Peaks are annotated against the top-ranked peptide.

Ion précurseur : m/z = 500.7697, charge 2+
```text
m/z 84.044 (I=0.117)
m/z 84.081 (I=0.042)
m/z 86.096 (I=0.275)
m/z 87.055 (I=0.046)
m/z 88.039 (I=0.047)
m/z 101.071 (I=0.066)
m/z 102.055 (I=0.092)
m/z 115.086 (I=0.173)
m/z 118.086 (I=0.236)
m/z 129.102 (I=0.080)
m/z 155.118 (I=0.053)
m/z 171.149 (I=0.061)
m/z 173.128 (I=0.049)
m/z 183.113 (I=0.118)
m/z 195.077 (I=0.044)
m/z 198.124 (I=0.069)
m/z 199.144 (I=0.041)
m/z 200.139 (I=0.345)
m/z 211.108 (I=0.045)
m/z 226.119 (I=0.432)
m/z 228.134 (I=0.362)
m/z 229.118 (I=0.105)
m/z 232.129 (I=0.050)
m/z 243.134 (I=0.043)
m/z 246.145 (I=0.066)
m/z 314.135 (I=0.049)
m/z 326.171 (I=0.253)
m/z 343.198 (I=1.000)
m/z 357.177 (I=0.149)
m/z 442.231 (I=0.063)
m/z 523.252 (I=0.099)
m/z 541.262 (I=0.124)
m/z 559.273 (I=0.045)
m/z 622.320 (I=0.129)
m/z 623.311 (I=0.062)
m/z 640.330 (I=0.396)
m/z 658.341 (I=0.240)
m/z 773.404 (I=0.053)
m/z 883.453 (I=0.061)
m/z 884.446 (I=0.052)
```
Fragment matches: y_1 +V = 118.086, y_2 +Q = 246.145, y_3 +P = 343.198, y_7 = 773.404, b_2 +NL = 228.134, b_3 +E = 357.177, b_5 +TT = 559.273, b_6 +V = 658.341, b_8 +PQ = 883.453, y_2-NH3 = 229.118, y_3-NH3 = 326.171, b_2-NH3 = 211.108, b_5-H2O = 541.262, b_6-H2O = 640.330, a_1 = 87.055, a_2 = 200.139, PQ-CO internal = 198.124, PQ internal = 226.119, LE internal = 243.134, immonium E-H2O = 84.044, immonium L/I = 86.096, immonium Q = 101.071, immonium E = 102.055
Peptide candidates:
- NLETTVPQV	0.99
Chemical formula: C43H73N11O16
Theoretical neutral mass: 999.5237 Da
Precursor error: +1.2 ppm
Cleavages seen: 6 of 8
From protein: Alpha-tubulin N-acetyltransferase 1 (ATAT1, Q5SQI0)
Residues: 172-180

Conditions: Taxon: Homo sapiens. The sample: run type: fraction series; strain: SK-N-MC expressing HLA-A*02:01; material: cells; health: Ewing sarcoma; treatment: interferon gamma; dose: 100 IU/mL; time: 24 h; extract: HLA class I peptides (bb7.2 immunoprecipitation); fraction: 7. Data were acquired on peptides that had not been treated with a protease. The instrument was Orbitrap Fusion, and the fragmentation method was HCD.